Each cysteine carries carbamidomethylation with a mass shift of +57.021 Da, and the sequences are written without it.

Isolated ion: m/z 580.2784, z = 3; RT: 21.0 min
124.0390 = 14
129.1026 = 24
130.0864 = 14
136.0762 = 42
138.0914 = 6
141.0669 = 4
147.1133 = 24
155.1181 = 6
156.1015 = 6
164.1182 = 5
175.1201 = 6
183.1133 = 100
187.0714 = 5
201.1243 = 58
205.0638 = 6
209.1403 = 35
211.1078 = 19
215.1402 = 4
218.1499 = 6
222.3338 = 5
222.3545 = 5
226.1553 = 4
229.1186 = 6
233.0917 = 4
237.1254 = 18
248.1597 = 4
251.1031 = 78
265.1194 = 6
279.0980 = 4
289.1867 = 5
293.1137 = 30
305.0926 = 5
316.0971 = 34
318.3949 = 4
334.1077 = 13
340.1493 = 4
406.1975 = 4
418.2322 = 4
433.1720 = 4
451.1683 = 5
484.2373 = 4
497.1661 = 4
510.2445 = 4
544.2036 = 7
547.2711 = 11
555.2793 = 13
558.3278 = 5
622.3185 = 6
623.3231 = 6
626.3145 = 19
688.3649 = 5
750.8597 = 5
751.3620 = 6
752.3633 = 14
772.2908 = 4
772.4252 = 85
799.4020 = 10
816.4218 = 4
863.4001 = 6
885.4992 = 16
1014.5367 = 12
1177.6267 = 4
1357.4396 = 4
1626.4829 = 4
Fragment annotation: y1 +K (147.1133); y2 +A (218.1499); y3 +A (289.1867); y4 +E (418.2322); y5 +E (547.2711); y7 +PK (772.4252); y8 +I (885.4992); y9 +E (1014.5367); y10 +Y (1177.6267); b2 +EV (229.1186); y1-H2O (129.1026); y1-NH3 (130.0864); b2-H2O (211.1078); b3-H2O (340.1493); b5-H2O (544.2036); a2 (201.1243); internal-EGM[Oxidation]-H2O (316.0971); internal-EGM[Oxidation] (334.1077); internal-YEI (406.1975); internal-VEGM[Oxidation] (433.1720); internal-PKEE (484.2373); internal-PKEEA (555.2793); internal-PKEEAA (626.3145); Imm-Y (136.0762)
Best hit: EVEGM[Oxidation]YEIPKEEAAK
Conf.: firm
Monoisotopic mass: 1737.8131 Da
Intensity explained: 49%
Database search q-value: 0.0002
From protein: Aminotransferase class V domain-containing protein (SMACR_07302, A0A8S8ZNT8)
Residues the ladder does not order: E1-V2, E3-M5, P9-K10

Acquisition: This sample is of Sordaria macrospora origin. Experimental condition: genotype: wild type; medium: SWG medium. Digestion: trypsin. Fragmentation by HCD; spectra measured on Q Exactive HF.